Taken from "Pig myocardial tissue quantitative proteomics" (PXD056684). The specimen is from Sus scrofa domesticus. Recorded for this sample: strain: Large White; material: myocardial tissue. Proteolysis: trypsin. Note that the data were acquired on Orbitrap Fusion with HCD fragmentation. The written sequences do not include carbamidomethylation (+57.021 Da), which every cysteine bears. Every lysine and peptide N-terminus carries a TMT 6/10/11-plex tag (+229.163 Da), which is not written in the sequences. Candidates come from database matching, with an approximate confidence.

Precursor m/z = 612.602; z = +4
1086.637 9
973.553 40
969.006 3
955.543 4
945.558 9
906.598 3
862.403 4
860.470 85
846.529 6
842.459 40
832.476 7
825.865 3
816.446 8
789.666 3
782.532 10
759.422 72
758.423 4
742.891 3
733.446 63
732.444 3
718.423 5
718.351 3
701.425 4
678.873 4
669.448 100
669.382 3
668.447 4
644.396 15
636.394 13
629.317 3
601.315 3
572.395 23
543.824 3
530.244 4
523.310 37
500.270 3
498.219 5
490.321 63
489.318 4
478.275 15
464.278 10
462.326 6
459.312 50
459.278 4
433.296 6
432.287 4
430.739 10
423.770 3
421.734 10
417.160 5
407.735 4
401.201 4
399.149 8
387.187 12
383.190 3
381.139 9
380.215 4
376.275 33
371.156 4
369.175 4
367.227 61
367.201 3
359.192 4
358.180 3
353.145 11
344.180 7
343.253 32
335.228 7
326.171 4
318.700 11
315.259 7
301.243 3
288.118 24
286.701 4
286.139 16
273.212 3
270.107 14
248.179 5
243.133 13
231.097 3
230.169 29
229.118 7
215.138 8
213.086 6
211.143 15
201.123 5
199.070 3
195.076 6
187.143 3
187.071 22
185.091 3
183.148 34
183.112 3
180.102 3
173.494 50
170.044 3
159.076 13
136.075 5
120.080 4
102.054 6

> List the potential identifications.
IFPGDTILETGEVIPLM[Oxidation]K
Probability: 0.99

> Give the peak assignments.
E immonium at 102.054; F immonium at 120.080; internal-TG at 159.076; internal-IP-CO at 183.148; internal-GE at 187.071; internal-TI-CO at 187.143; internal-EV-CO at 201.123; internal-IP at 211.143; internal-ET-H2O at 213.086; internal-TI at 215.138; internal-EV at 229.118; intact tag at 230.169; internal-ET at 231.097; internal-LE at 243.133; internal-PGD at 270.107; internal-GEV at 286.139; y3-CH4SO++ at 286.701; internal-ETG at 288.118; a1 at 315.259; y3++ at 318.700; internal-LET-H2O at 326.171; y4-CH4SO++ at 335.228; b1 at 343.253; internal-LET at 344.180; internal-PLM[Oxidation] at 358.180; y4++ at 367.227; internal-PGDT at 371.156; y1 at 376.275; internal-GDTI at 387.187; internal-LETG at 401.201; internal-ETGE at 417.160; y5++ at 423.770; y2-CH4SO at 459.312; a2 at 462.326; b2 at 490.321; y2 at 523.310; y3-CH4SO at 572.395; y3 at 636.394; b4 at 644.396; y4-CH4SO at 669.448; y4 at 733.446; b5 at 759.422; y5-CH4SO at 782.532; a6 at 832.476; b6-H2O at 842.459; y5 at 846.529; b6 at 860.470; a7 at 945.558; b7-H2O at 955.543; b7 at 973.553; b8 at 1086.637

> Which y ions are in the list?
y1, y2, y3, y4 and y5.

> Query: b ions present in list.
b1, b2, b4, b5, b6, b7 and b8.